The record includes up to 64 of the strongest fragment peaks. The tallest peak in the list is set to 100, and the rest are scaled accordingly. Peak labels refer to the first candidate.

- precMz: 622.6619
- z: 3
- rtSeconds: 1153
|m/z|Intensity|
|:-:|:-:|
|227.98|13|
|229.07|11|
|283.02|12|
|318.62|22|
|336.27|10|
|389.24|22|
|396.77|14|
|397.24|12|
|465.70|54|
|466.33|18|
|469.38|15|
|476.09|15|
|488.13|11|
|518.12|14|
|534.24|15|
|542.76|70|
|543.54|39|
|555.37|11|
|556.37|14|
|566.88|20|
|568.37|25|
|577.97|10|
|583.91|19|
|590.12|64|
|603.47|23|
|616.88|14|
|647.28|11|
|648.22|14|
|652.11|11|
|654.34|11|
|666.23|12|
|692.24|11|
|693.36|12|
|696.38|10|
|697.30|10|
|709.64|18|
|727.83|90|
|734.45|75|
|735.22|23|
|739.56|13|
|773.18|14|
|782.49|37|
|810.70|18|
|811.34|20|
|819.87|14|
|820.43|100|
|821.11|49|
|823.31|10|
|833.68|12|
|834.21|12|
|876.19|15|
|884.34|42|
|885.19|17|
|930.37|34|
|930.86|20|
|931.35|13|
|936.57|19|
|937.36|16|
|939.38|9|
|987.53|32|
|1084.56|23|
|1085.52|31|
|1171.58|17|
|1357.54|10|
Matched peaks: y3 = 389.24, y8²⁺ = 465.70, y10²⁺ = 542.76, b12²⁺ = 566.88, y17³⁺ = 590.12, p-H2O³⁺ = 616.88, y5 = 647.28, y14²⁺ = 727.83, y6 = 734.45, b15²⁺ = 739.56, b8 = 782.49, y16²⁺ = 819.87, y17²⁺ = 884.34, y8 = 930.37, b10 = 936.57, y9 = 987.53, y10 = 1084.56, y11 = 1171.58
Hits:
1. VKGKPGQSPGPVSEENQK (prob. 99%)
Calculated monoisotopic mass: 1864.9643 Da
Precursor mass error: -0.2 ppm
Explained intensity: 44%
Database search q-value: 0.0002
Observed mass: 1864.964 Da

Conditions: The sample derives from Arabidopsis thaliana. Digestion of the proteins employed trypsin. Peptides were fragmented with HCD and the spectra were recorded on Orbitrap Fusion. The fragment scans are low resolution (about ±0.5 m/z).